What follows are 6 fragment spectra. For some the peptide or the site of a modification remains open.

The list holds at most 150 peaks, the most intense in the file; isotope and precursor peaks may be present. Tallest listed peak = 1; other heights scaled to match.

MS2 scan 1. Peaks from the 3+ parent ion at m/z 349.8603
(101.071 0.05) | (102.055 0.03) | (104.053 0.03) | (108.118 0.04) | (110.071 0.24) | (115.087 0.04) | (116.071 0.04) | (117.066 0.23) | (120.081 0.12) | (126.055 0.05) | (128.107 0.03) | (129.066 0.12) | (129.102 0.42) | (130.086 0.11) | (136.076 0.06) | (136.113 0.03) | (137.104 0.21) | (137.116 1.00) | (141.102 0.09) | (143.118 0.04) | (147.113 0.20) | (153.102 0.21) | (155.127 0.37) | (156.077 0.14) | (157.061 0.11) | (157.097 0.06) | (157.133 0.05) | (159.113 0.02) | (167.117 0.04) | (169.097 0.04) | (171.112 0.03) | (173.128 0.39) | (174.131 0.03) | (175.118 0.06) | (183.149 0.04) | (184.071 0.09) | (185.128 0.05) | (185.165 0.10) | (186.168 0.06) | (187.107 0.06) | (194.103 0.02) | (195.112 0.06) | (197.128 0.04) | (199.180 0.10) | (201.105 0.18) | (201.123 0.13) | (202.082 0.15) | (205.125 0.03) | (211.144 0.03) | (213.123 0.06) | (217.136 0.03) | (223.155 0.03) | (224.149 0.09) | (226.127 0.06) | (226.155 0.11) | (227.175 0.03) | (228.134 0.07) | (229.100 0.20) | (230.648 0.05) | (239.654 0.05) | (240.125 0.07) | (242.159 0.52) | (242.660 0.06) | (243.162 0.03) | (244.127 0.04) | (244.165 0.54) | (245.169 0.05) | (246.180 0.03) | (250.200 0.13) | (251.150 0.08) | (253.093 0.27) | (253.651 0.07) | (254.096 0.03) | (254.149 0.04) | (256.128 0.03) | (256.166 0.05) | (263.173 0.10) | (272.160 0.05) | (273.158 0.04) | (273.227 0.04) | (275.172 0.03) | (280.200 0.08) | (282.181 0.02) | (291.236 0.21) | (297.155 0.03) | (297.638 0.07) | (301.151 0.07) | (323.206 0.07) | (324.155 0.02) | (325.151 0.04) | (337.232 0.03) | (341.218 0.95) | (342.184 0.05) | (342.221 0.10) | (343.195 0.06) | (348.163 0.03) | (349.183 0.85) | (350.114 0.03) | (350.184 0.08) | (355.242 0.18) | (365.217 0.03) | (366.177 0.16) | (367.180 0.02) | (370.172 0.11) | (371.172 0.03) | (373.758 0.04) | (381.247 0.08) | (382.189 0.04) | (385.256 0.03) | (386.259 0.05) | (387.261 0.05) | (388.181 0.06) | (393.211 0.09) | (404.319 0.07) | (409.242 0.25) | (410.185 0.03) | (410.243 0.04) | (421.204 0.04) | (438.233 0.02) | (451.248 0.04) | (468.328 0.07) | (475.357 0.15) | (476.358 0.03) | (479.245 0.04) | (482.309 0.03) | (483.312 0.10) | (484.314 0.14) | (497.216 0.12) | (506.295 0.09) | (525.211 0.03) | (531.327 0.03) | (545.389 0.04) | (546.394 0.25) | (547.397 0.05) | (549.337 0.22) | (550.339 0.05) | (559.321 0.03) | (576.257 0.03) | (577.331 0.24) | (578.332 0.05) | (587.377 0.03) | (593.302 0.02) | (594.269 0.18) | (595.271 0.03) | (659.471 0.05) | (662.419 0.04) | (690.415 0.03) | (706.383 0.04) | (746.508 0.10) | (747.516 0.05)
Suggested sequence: LPMLHDPPK, probability 0.95
Intensity explained: 20% | Bond coverage: 6 of 8 | Taxon: Homo sapiens | Stretches of unproven order: L1-P2, H5-D6
Fragment assignments:
104.05	imm M
110.07	imm H
129.10	y1-H2O
130.09	y1-NH3
147.11	y1
171.11	y3++
183.15	a2
211.14	b2
226.16	y2-H2O
244.17	y2
245.17	y2 M+1
297.16	y5++
323.21	y3-H2O
341.22	y3
342.18	b3
342.22	y3 M+1
438.23	y4-H2O
593.30	y5
706.38	y6

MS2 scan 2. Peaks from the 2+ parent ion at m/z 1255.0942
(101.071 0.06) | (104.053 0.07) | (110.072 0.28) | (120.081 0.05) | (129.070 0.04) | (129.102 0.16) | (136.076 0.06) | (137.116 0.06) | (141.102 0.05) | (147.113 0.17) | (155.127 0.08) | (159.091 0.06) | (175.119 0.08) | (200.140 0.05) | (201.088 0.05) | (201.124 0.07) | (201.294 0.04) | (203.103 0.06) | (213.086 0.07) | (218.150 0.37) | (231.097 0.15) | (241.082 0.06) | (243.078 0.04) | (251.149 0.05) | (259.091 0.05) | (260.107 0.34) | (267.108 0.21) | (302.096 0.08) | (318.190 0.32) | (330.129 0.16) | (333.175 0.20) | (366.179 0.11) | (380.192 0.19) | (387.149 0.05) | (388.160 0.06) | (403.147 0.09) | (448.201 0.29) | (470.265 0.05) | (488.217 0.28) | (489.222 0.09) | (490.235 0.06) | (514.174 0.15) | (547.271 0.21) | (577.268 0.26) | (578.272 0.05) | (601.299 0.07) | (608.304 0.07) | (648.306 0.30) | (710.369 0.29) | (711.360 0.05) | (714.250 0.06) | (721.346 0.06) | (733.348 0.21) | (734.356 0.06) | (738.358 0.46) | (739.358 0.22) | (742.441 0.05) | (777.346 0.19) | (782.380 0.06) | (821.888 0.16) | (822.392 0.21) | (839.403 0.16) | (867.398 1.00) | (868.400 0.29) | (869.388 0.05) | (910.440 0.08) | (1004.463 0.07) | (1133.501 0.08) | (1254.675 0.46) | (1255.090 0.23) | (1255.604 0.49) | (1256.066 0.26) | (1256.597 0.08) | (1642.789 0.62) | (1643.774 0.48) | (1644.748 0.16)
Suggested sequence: MQLDLHEPPLSQC[+57.0215]VQWVDDAK, probability 0.99
Intensity explained: 57% | Bond coverage: 11 of 20 | Taxon: Homo sapiens | Stretches of unproven order: M1-Q2, L3-D4, P8-Q15
Fragment assignments:
101.07	imm Q
104.05	imm M
110.07	imm H
129.10	y1-H2O
147.11	y1
159.09	imm W
200.14	y2-H2O
201.12	y2-NH3
218.15	y2
243.08	b2-NH3
251.15	LH internal
260.11	b2
267.11	HE internal
302.10	DDA internal
330.13	VDD internal
333.18	y3
380.19	LHE internal
448.20	y4
488.22	b4
489.22	b4 M+1
547.27	y5
601.30	b5
733.35	y6
734.36	y6 M+1
738.36	b6
739.36	b6 M+1
821.89	y14++
822.39	y14++ M+1
839.40	a7
867.40	b7
868.40	b7 M+1
1255.09	parent++
1642.79	y14

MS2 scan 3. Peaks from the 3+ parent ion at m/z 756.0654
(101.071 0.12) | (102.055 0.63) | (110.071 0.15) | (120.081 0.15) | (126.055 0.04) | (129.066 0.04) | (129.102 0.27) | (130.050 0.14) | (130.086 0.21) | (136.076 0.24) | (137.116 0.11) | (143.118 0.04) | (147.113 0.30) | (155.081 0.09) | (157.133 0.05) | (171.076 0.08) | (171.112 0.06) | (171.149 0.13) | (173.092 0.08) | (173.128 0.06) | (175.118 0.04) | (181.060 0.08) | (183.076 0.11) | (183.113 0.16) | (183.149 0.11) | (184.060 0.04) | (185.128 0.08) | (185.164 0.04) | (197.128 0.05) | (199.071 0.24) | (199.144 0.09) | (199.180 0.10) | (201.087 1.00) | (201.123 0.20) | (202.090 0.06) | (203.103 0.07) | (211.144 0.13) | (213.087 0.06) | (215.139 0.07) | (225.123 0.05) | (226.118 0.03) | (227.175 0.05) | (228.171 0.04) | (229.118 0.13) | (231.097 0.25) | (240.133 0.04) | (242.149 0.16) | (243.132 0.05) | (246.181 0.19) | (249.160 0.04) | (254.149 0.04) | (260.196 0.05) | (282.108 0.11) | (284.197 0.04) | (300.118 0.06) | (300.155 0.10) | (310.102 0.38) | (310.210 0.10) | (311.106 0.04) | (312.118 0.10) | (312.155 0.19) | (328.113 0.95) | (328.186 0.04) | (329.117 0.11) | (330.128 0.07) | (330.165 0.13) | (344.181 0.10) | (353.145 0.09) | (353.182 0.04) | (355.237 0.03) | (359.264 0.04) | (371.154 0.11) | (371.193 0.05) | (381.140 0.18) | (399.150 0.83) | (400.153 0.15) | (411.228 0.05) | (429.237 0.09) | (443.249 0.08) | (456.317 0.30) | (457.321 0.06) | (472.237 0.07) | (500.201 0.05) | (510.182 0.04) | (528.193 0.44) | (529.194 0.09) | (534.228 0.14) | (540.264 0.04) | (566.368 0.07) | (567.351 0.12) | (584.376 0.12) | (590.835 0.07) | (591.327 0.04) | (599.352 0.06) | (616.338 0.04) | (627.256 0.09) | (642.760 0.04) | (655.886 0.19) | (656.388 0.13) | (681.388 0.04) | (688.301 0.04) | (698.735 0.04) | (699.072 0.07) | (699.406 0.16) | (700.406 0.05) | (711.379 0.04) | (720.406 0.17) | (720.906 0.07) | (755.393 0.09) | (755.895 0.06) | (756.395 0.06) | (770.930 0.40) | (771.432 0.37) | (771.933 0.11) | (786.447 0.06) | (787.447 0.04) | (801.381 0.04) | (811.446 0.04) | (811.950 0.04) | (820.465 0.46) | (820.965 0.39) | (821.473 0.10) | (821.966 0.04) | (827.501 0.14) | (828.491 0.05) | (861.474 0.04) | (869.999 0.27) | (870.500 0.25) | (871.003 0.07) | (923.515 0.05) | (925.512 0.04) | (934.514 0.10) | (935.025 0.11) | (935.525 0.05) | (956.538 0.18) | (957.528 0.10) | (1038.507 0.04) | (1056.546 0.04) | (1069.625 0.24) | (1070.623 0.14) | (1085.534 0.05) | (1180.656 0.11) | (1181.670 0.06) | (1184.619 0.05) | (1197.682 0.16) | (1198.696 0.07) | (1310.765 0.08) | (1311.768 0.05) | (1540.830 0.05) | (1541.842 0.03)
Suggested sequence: [-17.0265]-QSEAEVVTEIQLEKDQPLVK, probability 0.99
Intensity explained: 80% | Bond coverage: 18 of 19 | Taxon: Homo sapiens | Stretches of unproven order: Q1-S2
Fragment assignments:
101.07	imm Q
102.06	imm E
129.10	y1-H2O
130.09	y1-NH3
147.11	y1
171.08	a2
171.15	VV-CO internal
173.09	EA-CO internal
173.13	VT-CO internal
181.06	b2-H2O
183.08	EA-H2O internal
183.11	VT-H2O internal
183.15	PL-CO internal
199.07	b2
199.14	VV internal
201.09	EA internal
201.12	VT internal
202.09	EA internal M+1
203.10	TE-CO internal
211.14	PL internal
213.09	TE-H2O internal
215.14	EI-CO internal
225.12	EI-H2O internal
226.12	QP internal
228.17	y2-H2O
229.12	EV internal
231.10	TE internal
242.15	IQ internal
243.13	EI internal
246.18	y2
300.12	a3
300.16	AEV internal
310.10	b3-H2O
310.21	PLV internal
311.11	b3-H2O M+1
312.12	EAE-H2O internal
312.16	VTE-H2O internal
328.11	b3
328.19	EVV internal
329.12	b3 M+1
330.13	EAE internal
330.17	VTE internal
344.18	TEI internal
353.18	EIQ-H2O internal
359.26	y3
371.15	a4
371.19	EIQ internal
381.14	b4-H2O
399.15	b4
400.15	b4 M+1
429.24	EVVT internal
443.25	VTEI internal
456.32	y4
457.32	y4 M+1
472.24	TEIQ internal
500.20	a5
510.18	b5-H2O
528.19	b5
529.19	b5 M+1
567.35	y5-NH3
584.38	y5
590.84	y10-NH3++
627.26	b6
655.89	y11++
656.39	y11++ M+1
681.39	y6-H2O
699.41	y6
700.41	y6 M+1
720.41	y12++
720.91	y12++ M+1
770.93	y13++
771.43	y13++ M+1
771.93	y13++ M+2
811.95	y14-NH3++
820.47	y14++
820.97	y14++ M+1
821.47	y14++ M+2
827.50	y7
870.00	y15++
870.50	y15++ M+1
871.00	y15++ M+2
925.51	y16-H2O++
934.51	y16++
956.54	y8
1069.63	y9
1070.62	y9 M+1
1180.66	y10-NH3
1197.68	y10
1310.77	y11
1311.77	y11 M+1

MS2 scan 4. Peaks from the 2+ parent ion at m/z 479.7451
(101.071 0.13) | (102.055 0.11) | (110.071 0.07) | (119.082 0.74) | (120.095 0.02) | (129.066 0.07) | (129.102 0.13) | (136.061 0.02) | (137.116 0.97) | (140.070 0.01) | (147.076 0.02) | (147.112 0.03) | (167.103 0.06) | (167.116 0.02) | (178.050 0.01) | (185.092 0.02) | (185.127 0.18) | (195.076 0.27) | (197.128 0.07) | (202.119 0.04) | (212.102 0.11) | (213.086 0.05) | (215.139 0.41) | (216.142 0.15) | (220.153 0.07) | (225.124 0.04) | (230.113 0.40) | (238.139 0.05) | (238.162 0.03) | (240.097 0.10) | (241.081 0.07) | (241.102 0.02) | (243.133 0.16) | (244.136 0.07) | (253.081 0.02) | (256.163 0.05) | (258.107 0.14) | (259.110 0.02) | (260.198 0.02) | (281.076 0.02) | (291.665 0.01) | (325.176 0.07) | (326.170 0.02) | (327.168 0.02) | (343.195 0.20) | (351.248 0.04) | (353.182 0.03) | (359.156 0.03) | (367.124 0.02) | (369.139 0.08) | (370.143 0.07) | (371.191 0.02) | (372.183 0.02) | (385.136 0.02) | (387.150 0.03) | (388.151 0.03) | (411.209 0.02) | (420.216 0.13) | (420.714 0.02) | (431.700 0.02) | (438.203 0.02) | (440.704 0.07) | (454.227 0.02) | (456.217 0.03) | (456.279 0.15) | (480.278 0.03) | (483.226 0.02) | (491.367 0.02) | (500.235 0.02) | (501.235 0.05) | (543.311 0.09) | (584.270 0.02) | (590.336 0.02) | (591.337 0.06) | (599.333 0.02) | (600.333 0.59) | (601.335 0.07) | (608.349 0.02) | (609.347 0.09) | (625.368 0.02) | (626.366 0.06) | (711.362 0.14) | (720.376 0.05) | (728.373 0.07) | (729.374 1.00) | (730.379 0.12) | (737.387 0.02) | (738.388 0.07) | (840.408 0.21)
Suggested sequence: TQIEPENK, probability 0.65
Fragment assignments:
101.07	imm Q
102.06	imm E
129.10	y1-H2O
147.11	y1
202.12	a2
212.10	b2-H2O
213.09	b2-NH3
230.11	b2
326.17	b3-NH3
343.20	b3
353.18	QIE-H2O internal
371.19	QIE internal
372.18	y3-H2O
420.22	y7-H2O++
420.71	y7-H2O++ M+1
454.23	b4-H2O
711.36	y6-H2O
729.37	y6
730.38	y6 M+1
840.41	y7-NH3

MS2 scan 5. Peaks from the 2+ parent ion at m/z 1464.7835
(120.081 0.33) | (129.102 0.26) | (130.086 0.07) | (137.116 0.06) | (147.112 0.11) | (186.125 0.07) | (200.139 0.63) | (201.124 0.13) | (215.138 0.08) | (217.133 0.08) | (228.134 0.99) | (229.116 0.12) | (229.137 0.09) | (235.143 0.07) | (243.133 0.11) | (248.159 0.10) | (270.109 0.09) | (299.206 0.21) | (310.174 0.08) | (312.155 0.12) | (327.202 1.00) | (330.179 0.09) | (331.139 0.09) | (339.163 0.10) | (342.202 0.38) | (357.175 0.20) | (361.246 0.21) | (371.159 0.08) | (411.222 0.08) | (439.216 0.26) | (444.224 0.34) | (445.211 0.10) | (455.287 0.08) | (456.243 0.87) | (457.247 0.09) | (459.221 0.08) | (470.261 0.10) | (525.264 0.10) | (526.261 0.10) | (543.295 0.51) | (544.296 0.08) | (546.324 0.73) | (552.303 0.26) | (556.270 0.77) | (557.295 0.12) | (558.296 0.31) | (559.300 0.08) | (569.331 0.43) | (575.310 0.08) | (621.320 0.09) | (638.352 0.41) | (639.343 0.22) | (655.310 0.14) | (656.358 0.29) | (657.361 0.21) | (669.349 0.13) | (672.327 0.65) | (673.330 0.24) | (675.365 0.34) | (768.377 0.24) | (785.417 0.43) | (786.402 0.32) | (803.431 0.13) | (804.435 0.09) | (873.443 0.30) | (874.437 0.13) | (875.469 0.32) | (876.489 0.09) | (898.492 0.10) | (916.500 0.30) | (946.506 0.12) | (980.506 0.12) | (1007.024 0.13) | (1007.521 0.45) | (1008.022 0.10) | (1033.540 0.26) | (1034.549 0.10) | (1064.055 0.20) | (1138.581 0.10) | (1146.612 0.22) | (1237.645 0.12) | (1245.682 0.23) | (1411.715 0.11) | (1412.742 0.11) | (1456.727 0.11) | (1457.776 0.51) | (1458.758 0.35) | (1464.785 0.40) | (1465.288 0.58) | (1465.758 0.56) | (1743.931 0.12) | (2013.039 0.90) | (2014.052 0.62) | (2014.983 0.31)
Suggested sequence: NLVELSFLPGDTGKPDVLSASLEGQLTK, probability 0.99
Intensity explained: 64% | Bond coverage: 19 of 27 | Taxon: Homo sapiens | Stretches of unproven order: N1-L2, P9-D11, T12-K14, P15-D16, S21-L22, G24-Q25
Fragment assignments:
120.08	imm F
129.10	y1-H2O
130.09	y1-NH3
147.11	y1
200.14	a2
201.12	LS internal
215.14	LT internal
228.13	b2
229.12	VE internal
229.14	b2 M+1
243.13	EL internal
248.16	y2
270.11	PGD internal
299.21	a3
310.17	b3-NH3
312.16	PDV internal
327.20	b3
342.20	LVE internal
361.25	y3
439.22	b4-NH3
455.29	LVEL internal
456.24	b4
457.25	b4 M+1
546.32	y5
552.30	b5-NH3
556.27	PGDTGK internal
569.33	b5
638.35	b6-H2O
639.34	b6-NH3
656.36	b6
657.36	b6 M+1
675.37	y6
785.42	b7-H2O
786.40	b7-NH3
803.43	b7
804.44	b7 M+1
875.47	y8
898.49	b8-H2O
916.50	b8
946.51	y9
1007.02	y20++
1033.54	y10
1034.55	y10 M+1
1146.61	y11
1245.68	y12
1457.78	y14
1743.93	y17
2013.04	y20
2014.05	y20 M+1

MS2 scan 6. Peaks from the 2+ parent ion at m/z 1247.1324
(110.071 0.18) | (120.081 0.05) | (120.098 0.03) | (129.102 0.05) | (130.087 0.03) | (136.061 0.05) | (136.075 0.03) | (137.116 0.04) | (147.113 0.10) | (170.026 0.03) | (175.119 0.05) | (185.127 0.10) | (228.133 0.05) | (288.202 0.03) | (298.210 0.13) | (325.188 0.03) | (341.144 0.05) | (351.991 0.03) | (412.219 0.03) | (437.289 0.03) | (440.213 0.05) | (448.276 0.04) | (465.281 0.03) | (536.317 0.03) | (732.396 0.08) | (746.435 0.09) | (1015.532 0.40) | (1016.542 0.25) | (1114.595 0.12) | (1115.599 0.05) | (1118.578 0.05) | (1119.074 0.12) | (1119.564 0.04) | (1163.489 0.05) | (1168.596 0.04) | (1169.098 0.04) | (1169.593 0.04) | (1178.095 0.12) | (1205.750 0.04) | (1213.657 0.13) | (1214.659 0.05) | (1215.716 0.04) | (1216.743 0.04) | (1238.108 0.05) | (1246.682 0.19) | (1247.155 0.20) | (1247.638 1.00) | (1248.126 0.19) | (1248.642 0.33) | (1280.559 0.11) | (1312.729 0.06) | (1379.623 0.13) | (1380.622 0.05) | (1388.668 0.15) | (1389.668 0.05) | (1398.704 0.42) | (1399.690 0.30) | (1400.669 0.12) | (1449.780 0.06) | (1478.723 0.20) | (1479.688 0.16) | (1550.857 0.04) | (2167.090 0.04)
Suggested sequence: YTEFDSTVTHVVVPGDAVQSTLK, probability 0.90
Intensity explained: 37% | Bond coverage: 9 of 22 | Taxon: Homo sapiens | Stretches of unproven order: Y1-V8, P14-D16, A17-Q19, S20-L22
Fragment assignments:
110.07	imm H
120.08	imm F
129.10	y1-H2O
130.09	y1-NH3
136.08	imm Y
147.11	y1
228.13	VQ internal
298.21	VVV internal
341.14	PGDA internal
448.28	y4
746.44	y7
1015.53	y10
1016.54	y10 M+1
1114.60	y11
1115.60	y11 M+1
1163.49	b10-H2O
1213.66	y12
1214.66	y12 M+1
1238.11	parent-H2O++
1280.56	b11
1312.73	y13
1379.62	b12
1380.62	b12 M+1
1449.78	y14
1478.72	b13
1550.86	y15

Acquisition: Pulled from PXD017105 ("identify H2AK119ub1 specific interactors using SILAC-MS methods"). Biological source: Homo sapiens. Sample details: strain: HEK293T; material: nuclear extract pull-down; extract: mononucleosome pull-down, in-gel digest; bait: H2AK119ub1 mononucleosome and unmodified H2A mononucleosome mixed. Protease: trypsin. Setup: Q Exactive, HCD.